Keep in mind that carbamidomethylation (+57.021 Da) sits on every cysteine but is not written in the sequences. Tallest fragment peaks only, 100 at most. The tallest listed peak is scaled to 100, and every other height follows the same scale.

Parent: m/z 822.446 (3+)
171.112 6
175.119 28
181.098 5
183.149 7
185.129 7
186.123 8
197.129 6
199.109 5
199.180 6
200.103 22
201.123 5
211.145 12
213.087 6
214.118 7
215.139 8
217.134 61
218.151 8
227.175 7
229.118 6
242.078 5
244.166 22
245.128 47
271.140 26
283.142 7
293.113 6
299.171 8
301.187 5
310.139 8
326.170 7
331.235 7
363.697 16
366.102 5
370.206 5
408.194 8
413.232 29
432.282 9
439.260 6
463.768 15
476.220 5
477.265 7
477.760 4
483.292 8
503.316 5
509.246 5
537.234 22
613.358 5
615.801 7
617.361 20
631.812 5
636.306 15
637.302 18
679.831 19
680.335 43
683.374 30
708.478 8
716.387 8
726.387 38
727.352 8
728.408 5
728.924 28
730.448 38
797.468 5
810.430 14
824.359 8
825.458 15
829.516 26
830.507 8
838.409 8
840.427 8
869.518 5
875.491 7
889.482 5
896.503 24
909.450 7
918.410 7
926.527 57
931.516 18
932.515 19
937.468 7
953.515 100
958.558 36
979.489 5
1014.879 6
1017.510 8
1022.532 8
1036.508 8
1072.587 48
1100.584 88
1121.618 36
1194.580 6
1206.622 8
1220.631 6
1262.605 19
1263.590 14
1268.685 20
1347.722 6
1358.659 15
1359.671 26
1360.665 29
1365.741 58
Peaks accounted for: 218.151 -> y2 +AK, 331.235 -> y3 +L, 432.282 -> y4 +T, 503.316 -> y5 +A, 617.361 -> y6 +N, 730.448 -> y7 +I, 829.516 -> y8 +V, 958.558 -> y9 +E, 1121.618 -> y10 +Y, 1268.685 -> y11 +F, 1365.741 -> y12 +P, 683.374 -> y12^2+, 726.387 -> b6, 363.697 -> b6^2+, 825.458 -> b7 +V, 413.232 -> b7^2+, 896.503 -> b8 +A, 953.515 -> b9 +G, 477.265 -> b9^2+, 1100.584 -> b10 +F, 201.123 -> y2-17, 1347.722 -> y12-18, 797.468 -> a7, 1072.587 -> a10, 299.171 -> int(INA), 408.194 -> int(PFY), 537.234 -> int(PFYE), 636.306 -> int(PFYEV)
ID: QRVEVNVAGFPFYEVINATLAK [firm, 98%]
Chemical formula: C114H177N29O32
Calculated mass: 2464.3114 Da
Matched intensity: 45%
Backbone bonds with an ion: 15 of 21
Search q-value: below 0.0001
Organism: Myxococcus xanthus
Residues the ladder does not order: Q1-N6, A21-K22

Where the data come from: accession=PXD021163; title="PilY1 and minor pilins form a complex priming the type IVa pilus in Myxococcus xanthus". The sample comes from Myxococcus xanthus DK 1622. Sample details: strain: DK1622 derivative. Protease: trypsin. MS instrument: Q Exactive.